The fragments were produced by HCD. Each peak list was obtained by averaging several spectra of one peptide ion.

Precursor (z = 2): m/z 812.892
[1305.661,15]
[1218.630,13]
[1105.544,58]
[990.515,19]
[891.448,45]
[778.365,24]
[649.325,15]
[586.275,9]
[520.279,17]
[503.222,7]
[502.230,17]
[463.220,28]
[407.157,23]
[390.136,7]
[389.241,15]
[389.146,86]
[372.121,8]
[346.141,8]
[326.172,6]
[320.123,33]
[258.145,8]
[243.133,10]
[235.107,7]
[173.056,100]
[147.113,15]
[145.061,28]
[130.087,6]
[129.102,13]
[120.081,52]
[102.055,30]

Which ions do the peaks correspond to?
y1 147.11 | y3 389.24 | y4 520.28 | y5 649.33 | y6 778.37 | y7 891.45 | y8 990.52 | y10 1218.63 | y11 1305.66 | b1 173.06 | b2 320.12 | b3 407.16 | y1-H2O 129.10 | y1-NH3 130.09 | y2-H2O 258.15 | b3-H2O 389.15 | b4-H2O 502.23 | a1 145.06 | FS internal 235.11 | LE internal 243.13 | EEM-H2O internal 372.12 | EEM internal 390.14 | FSID internal 463.22 | LEEM internal 503.22 | imm. E 102.06 | imm. F 120.08

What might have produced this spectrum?
[+43.0058]-EFSIDVLEEMLEK
Probability: 0.99

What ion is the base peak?
The signal at m/z 173.056 corresponds to b1, namely the first residue (E), charge 1+.

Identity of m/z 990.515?
mz=990.515; ion=y8; description=the last 8 residues (VLEEMLEK), charge 1+

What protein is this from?
DNA-binding protein StpA (stpA, P0ACG1), residues 20 to 32.